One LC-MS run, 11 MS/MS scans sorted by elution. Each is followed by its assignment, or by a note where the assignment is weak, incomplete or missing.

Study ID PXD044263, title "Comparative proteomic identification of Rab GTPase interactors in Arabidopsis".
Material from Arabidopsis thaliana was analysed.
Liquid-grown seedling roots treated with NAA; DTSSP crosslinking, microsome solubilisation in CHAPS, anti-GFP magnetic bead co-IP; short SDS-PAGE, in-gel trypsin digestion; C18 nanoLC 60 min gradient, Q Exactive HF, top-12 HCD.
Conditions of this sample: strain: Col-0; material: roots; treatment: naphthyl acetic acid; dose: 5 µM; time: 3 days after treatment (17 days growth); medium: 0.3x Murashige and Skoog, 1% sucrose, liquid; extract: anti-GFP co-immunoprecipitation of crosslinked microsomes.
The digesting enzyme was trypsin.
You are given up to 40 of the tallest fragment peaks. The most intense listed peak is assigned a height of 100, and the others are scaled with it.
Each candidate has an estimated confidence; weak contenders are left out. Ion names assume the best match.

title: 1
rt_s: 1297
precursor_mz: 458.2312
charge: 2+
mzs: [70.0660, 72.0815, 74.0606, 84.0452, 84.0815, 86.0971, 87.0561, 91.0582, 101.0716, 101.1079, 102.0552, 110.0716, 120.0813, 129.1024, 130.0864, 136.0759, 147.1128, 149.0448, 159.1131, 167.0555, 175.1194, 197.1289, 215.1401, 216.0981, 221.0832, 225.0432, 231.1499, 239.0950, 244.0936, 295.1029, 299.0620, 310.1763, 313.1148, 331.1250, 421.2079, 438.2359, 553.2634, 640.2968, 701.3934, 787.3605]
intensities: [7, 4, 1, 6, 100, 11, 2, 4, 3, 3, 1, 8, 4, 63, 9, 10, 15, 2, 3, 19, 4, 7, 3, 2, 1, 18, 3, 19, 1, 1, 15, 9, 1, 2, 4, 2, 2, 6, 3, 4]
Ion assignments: 84.0452 [immonium Q-NH3], 84.0815 [immonium K-NH3], 101.0716 [immonium Q], 101.1079 [a1], 120.0813 [immonium F], 129.1024 [y1-H2O], 130.0864 [y1-NH3], 136.0759 [immonium Y], 147.1128 [y1], 310.1763 [y2], 421.2079 [y3-NH3], 438.2359 [y3], 553.2634 [y4], 640.2968 [y5], 787.3605 [y6]
Candidate peptides:
1. KFSN(+0.98)QYK, 98%
Calculated monoisotopic mass: 914.4498 Da
Error: -2.1 ppm
Order not shown by the fragments: none

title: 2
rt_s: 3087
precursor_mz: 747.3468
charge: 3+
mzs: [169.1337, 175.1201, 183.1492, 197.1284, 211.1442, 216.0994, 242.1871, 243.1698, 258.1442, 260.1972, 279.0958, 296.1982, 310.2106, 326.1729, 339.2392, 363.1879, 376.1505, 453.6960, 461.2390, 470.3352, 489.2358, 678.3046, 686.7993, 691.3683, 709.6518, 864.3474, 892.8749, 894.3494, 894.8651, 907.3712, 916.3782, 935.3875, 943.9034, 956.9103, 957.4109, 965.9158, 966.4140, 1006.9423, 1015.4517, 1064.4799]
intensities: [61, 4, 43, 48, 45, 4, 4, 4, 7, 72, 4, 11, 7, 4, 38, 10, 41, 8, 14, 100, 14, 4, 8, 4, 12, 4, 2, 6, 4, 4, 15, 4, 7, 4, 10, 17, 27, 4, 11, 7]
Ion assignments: 183.1492 [a2], 211.1442 [b2], 258.1442 [y2-H2O], 296.1982 [int PVV], 310.2106 [b3], 363.1879 [y3], 691.3683 [y6], 709.6518 [y20+++], 864.3474 [y16-NH3++], 907.3712 [y17-H2O++], 916.3782 [y17++], 956.9103 [y18-H2O++], 957.4109 [y18-NH3++], 965.9158 [y18++], 966.4140 [y18++ M+1], 1006.9423 [y19-NH3++], 1015.4517 [y19++]
Candidate peptides:
1. IPVVSQEDAPSGETTSQLSEK, carrying a calcium ion in place of two protons (+37.947 Da) at an undetermined site, 40%

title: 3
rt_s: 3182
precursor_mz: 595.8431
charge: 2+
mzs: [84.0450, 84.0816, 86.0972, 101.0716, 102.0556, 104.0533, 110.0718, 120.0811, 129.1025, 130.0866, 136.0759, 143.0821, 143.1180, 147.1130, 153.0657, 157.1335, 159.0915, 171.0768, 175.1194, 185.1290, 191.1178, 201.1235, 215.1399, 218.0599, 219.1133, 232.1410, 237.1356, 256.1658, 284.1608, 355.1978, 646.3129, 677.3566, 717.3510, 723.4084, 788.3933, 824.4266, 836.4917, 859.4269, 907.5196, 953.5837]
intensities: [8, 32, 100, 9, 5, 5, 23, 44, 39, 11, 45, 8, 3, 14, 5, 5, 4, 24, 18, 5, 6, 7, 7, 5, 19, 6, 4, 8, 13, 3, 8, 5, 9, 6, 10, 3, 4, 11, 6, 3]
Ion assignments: 84.0816 [immonium K-NH3], 86.0972 [immonium L/I], 120.0811 [immonium F], 129.1025 [y1-H2O], 130.0866 [y1-NH3], 143.0821 [a2], 147.1130 [y1], 153.0657 [b2-H2O], 157.1335 [int IA-CO], 171.0768 [b2], 185.1290 [int IA], 201.1235 [int LS], 256.1658 [a3], 284.1608 [b3], 355.1978 [b4], 723.4084 [y6], 836.4917 [y7], 907.5196 [y8]
Candidate peptides:
1. (+42.01)-AGIALSDKFVK, 70%

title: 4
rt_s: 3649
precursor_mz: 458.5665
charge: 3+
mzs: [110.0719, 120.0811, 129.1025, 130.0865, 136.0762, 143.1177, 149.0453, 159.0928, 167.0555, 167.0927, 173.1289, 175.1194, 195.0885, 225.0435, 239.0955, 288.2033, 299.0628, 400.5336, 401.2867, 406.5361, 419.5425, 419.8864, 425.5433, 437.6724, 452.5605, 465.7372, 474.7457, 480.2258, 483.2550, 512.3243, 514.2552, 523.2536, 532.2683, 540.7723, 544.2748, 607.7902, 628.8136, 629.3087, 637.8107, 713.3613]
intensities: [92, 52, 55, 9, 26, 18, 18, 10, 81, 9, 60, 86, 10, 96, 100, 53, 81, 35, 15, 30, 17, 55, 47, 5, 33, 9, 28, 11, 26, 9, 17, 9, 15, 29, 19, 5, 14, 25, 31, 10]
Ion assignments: 110.0719 [immonium H], 129.1025 [a2], 175.1194 [y1], 288.2033 [y2], 401.2867 [y3], 406.5361 [y10+++], 425.5433 [y11+++], 452.5605 [p-H2O+++], 474.7457 [y8-NH3++], 483.2550 [y8++], 540.7723 [y9++], 628.8136 [y11-H2O++], 637.8107 [y11++]
Candidate peptides:
1. VGHDNLIGEIIR + a calcium ion in place of two protons (+37.947 Da) (site open), 90%

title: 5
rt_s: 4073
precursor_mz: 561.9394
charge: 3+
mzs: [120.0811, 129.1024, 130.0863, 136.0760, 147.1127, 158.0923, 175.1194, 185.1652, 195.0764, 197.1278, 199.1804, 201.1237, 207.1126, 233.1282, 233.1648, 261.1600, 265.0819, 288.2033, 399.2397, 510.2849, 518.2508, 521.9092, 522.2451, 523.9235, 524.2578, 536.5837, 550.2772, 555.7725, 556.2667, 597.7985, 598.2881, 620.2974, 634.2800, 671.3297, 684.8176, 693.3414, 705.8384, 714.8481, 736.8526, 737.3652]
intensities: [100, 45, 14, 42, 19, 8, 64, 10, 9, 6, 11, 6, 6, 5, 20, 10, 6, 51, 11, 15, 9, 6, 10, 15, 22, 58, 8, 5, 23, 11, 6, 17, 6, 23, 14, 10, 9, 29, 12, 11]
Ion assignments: 120.0811 [immonium F], 158.0923 [y1-NH3], 175.1194 [y1], 195.0764 [b2-NH3], 201.1237 [int VT], 288.2033 [y2], 399.2397 [y3-H2O], 523.9235 [y15+++], 524.2578 [y15+++ M+1], 555.7725 [y10++], 556.2667 [p-NH3+++], 693.3414 [y13++], 736.8526 [y14++]
Candidate peptides:
1. NPSFAGAGVVTVEEIR plus a calcium ion in place of two protons (+37.947 Da), site not determined, 35%

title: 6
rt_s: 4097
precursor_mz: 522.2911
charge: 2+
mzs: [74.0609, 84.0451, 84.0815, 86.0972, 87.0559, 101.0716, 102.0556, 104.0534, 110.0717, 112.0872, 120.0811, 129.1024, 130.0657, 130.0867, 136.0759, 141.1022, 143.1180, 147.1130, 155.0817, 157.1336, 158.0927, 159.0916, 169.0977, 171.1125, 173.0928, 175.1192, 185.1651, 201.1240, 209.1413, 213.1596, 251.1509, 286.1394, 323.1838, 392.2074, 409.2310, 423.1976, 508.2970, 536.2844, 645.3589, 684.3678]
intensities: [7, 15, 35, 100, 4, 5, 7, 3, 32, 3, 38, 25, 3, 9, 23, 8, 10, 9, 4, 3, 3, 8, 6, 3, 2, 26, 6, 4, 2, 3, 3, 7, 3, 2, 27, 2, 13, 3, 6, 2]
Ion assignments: 86.0972 [immonium L/I], 110.0717 [immonium H], 112.0872 [immonium R-NH3], 143.1180 [a2], 158.0927 [y1-NH3], 171.1125 [b2], 175.1192 [y1], 251.1509 [int LH], 286.1394 [b3], 323.1838 [y5++], 392.2074 [y3-NH3], 409.2310 [y3], 423.1976 [int GDLH], 508.2970 [y4], 536.2844 [b5], 645.3589 [y5]
Candidate peptides:
1. LGDLHVPHR, 99%
Calculated monoisotopic mass: 1042.5672 Da
Error: +0.4 ppm
Peptide ends: one end was not made by the enzyme
Order not shown by the fragments: L1-G2, P7-H8

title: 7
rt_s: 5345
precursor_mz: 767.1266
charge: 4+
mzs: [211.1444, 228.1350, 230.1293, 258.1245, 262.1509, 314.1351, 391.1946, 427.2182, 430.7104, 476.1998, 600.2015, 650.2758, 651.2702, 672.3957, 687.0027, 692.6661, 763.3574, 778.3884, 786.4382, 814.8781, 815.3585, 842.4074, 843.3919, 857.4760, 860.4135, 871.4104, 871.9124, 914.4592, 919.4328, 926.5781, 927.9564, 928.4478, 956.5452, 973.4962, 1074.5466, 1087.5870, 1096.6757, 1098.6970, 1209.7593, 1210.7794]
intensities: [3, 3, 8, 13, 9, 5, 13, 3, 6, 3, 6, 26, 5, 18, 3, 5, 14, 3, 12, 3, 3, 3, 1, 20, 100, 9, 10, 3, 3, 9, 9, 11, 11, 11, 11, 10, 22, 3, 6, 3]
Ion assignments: 211.1444 [int LP], 228.1350 [int NL], 230.1293 [a2], 258.1245 [b2], 262.1509 [y2], 391.1946 [y3], 430.7104 [y8++], 650.2758 [y6], 763.3574 [y7], 814.8781 [b14++], 842.4074 [y8-H2O], 843.3919 [y8-NH3], 860.4135 [y8], 871.4104 [b15++], 871.9124 [b15++ M+1], 919.4328 [b16-NH3++], 927.9564 [b16++], 973.4962 [y9], 1074.5466 [y10]
Candidate peptides:
1. WAIENLADKGDTIYIIHTLPLSGDESR and a calcium ion in place of two protons (+37.947 Da), position not fixed by the fragments, 40%

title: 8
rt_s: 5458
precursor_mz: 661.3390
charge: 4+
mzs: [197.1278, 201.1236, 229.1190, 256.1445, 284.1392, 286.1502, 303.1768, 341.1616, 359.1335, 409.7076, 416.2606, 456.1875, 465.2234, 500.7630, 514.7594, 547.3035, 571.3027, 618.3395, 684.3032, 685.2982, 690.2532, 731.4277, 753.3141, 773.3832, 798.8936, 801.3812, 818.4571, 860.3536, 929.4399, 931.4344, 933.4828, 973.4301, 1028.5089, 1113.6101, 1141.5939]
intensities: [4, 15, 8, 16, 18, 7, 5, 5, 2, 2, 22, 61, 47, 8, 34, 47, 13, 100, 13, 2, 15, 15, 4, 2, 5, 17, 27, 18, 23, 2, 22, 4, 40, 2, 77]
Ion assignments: 197.1278 [b2], 201.1236 [int SL], 229.1190 [int DL], 256.1445 [int PW-CO], 284.1392 [int PW], 286.1502 [y2-NH3], 303.1768 [y2], 341.1616 [int PWG], 359.1335 [int WGD], 416.2606 [y3], 456.1875 [int PWGD], 465.2234 [b8++], 514.7594 [b9++], 547.3035 [y4], 571.3027 [b10++], 618.3395 [y5], 684.3032 [int PWGDLD], 731.4277 [y6], 773.3832 [a7], 798.8936 [b14++], 801.3812 [b7], 818.4571 [y7], 929.4399 [b8], 933.4828 [y8], 1028.5089 [b9], 1141.5939 [b10]
Candidate peptides:
1. (+26.02)-LGLC(+57.02)HGHQVIPWGDLDSLAMLQR, 90%
Calculated monoisotopic mass: 2641.3257 Da
Error: +0.4 ppm
Order not shown by the fragments: L1-G2, L3-H7, P11-D14, Q22-R23

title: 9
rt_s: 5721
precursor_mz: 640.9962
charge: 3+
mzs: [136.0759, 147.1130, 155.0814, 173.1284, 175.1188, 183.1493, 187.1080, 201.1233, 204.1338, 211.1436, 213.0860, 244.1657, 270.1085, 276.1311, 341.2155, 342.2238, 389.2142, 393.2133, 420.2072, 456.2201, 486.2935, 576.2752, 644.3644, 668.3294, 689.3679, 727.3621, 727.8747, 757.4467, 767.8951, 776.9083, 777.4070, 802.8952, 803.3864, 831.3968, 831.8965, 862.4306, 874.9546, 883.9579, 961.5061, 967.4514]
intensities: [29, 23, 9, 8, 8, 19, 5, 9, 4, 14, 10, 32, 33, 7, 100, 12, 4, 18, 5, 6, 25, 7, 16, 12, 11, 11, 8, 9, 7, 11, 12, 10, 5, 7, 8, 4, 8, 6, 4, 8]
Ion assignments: 147.1130 [y1], 155.0814 [b2], 270.1085 [b3], 767.8951 [y15-H2O++], 776.9083 [y15++], 777.4070 [y15++ M+1], 874.9546 [y17-H2O++], 883.9579 [y17++]
Candidate peptides:
1. GPDVVGSFGLLQPLADGLK + a calcium ion in place of two protons (+37.947 Da) (site open), 20%
2. NPREAFLNYRDIDIGK, 10%
The evidence is split between these peptides.

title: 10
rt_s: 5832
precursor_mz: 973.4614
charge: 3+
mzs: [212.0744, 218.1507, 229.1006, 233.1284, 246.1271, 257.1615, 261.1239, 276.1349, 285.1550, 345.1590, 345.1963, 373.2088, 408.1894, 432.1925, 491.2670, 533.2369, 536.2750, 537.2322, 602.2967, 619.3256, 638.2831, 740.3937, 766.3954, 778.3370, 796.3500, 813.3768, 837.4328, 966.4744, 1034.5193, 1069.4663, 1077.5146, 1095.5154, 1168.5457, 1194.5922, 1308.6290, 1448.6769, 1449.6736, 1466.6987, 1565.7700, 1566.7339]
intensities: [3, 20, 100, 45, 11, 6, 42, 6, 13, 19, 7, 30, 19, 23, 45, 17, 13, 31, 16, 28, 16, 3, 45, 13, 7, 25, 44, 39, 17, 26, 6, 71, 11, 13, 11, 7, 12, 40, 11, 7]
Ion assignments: nothing assigned
Candidate peptides: unidentified

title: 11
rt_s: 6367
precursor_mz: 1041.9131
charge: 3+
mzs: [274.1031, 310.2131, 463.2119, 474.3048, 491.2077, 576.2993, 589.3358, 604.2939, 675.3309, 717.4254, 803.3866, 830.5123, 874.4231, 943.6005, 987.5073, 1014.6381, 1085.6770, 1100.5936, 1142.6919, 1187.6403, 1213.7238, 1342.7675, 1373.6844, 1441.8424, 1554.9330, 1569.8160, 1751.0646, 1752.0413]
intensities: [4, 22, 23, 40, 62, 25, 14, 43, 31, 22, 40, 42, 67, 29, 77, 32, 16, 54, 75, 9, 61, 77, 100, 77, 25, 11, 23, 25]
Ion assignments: 274.1031 [int SGE], 310.2131 [int PVI], 463.2119 [a4], 474.3048 [y4], 491.2077 [b4], 576.2993 [a5], 589.3358 [y5], 604.2939 [b5], 675.3309 [b6], 717.4254 [y6], 803.3866 [b7], 830.5123 [y7], 874.4231 [b8], 943.6005 [y8], 987.5073 [b9], 1014.6381 [y9], 1085.6770 [y10], 1100.5936 [b10], 1142.6919 [y11], 1187.6403 [b11], 1213.7238 [y12], 1342.7675 [y13], 1373.6844 [b13], 1441.8424 [y14], 1554.9330 [y15], 1569.8160 [b15], 1751.0646 [y17]
Candidate peptides:
1. C(+39.99)LPHIAQALLSGEPVIVEAGAALLKDVVTR, 70%